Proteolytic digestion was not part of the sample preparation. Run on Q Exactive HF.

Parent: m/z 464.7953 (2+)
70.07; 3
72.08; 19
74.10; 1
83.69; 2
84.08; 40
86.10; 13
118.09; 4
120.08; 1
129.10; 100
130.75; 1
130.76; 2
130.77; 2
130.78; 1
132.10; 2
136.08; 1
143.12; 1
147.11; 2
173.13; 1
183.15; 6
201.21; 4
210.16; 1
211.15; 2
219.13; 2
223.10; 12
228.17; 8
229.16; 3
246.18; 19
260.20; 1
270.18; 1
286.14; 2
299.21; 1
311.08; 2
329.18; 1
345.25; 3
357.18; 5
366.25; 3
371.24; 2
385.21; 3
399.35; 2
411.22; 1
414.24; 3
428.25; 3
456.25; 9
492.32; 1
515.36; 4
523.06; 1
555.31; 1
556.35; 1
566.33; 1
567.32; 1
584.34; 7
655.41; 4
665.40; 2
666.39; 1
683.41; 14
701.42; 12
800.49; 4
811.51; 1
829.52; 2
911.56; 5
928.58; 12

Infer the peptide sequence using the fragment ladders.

The precursor, m/z 464.7953 with charge state 2+, has neutral mass 927.576 Da.

In the y series, reading runs from the C-terminus and begins at water plus a proton (19.018):
y1 118.09: +99.07 = V
y2 246.18: +128.09 = K
y3 345.25: +99.07 = V
y5 515.36: +170.11 = a gap that fits A + V, or G + L/I (order open)
y 701.42: +186.06 = a gap that fits W, or A + D, or E + G (order open)
y 800.49: +99.07 = V
What is left from the last y ion to MH+: 128.09 = K

b ions read from the N-terminal end; the starting point is a proton (1.007):
b2 228.17: +227.16 = a gap that fits K + V (order open)
b3 299.21: +71.04 = A
b4 414.24: +115.03 = D
b6 584.34: +170.10 = a gap that fits A + V, or G + L/I (order open)
b7 683.41: +99.07 = V
b8 811.51: +128.10 = K
The gap from the last b ion to the whole peptide (MH+, less water) is 99.06, which corresponds to V

Together the steps give KVAD{170.10}VKV, with each open stretch written as its mass.

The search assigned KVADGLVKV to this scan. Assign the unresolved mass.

The gap of 170.10 is GL, calculated 170.106.
Whole peptide: calculated 927.575 Da, measured 927.576.

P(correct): 99%
Peak assignments:
* 72.08 = V immonium
* 84.08 = K-NH3 immonium
* 86.10 = L/I immonium
* 118.09 = y1
* 210.16 = b2-H2O
* 211.15 = b2-NH3
* 228.17 = b2
* 229.16 = y2-NH3
* 246.18 = y2
* 270.18 = internal-GLV
* 286.14 = internal-VAD
* 299.21 = b3
* 345.25 = y3
* 357.18 = internal-ADGL
* 385.21 = internal-DGLV
* 414.24 = b4
* 515.36 = y5
* 556.35 = a6
* 566.33 = b6-H2O
* 567.32 = b6-NH3
* 584.34 = b6
* 655.41 = a7
* 665.40 = b7-H2O
* 666.39 = b7-NH3
* 683.41 = b7
* 701.42 = y7
* 800.49 = y8
* 811.51 = b8
* 928.58 = parent